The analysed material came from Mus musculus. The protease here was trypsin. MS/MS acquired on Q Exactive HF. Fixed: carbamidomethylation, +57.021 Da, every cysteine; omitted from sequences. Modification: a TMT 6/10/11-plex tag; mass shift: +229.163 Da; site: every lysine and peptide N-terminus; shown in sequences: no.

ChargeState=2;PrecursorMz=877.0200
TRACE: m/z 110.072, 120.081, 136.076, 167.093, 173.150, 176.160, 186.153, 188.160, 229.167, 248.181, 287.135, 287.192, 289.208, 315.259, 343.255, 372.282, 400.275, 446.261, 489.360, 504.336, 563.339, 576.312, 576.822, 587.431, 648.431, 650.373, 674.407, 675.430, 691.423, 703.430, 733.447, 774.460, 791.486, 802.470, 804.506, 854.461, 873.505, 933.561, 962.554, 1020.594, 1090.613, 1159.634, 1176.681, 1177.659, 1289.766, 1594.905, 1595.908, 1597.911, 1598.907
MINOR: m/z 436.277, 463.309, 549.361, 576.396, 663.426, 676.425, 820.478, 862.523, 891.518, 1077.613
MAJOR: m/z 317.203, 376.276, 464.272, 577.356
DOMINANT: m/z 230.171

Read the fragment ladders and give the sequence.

The precursor m/z of 877.0200 at charge 2+ translates to a neutral mass of 1752.025 Da.

y series read C-terminus first; origin at water plus a proton (19.018):
y1 376.276: +357.258 = K(+229.16)
y2 463.309: +87.033 = S
y3 576.396: +113.087 = L/I
y4 663.426: +87.030 = S
y5 791.486: +128.060 = Q
y6 862.523: +71.037 = A
y7 933.561: +71.038 = A
y8 1020.594: +87.033 = S
y9 1077.613: +57.019 = G
y10 1176.681: +99.068 = V
y11 1289.766: +113.085 = L/I
MH+ - last y ion: 463.27 = possibly A + Y, or F + S, or H + P, after taking off the terminal +229.16

Reading the b ions from the N-terminus, with a proton (1.007) as the start:
b1 317.203: +316.196 = S with the terminal +229.16
b2 464.272: +147.069 = F
b3 577.356: +113.084 = L/I
b4 676.425: +99.069 = V
b5 733.447: +57.022 = G
b6 820.478: +87.031 = S
b7 891.518: +71.040 = A
b8 962.554: +71.036 = A
b9 1090.613: +128.059 = Q

Match: SFLVGSAAQSLSK, calculated mass 1752.019 Da. Telling L from I takes more than these masses.

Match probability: 99%
Marked peaks: immonium F (120.081), tag ion (230.171), int. AQS (287.135), a1 (289.208), b1 (317.203), y1 (376.276), a2 (436.277), b2-H2O (446.261), y2 (463.309), b2 (464.272), a3 (549.361), y3 (576.396), b3 (577.356), a4 (648.431), y4 (663.426), b4 (676.425), b5 (733.447), y5-NH3 (774.460), y5 (791.486), b6-H2O (802.470), b6 (820.478), y6 (862.523), b7-H2O (873.505), b7 (891.518), y7 (933.561), b8 (962.554), y8 (1020.594), y9 (1077.613), b9 (1090.613), b10-H2O (1159.634), y10 (1176.681), y11 (1289.766)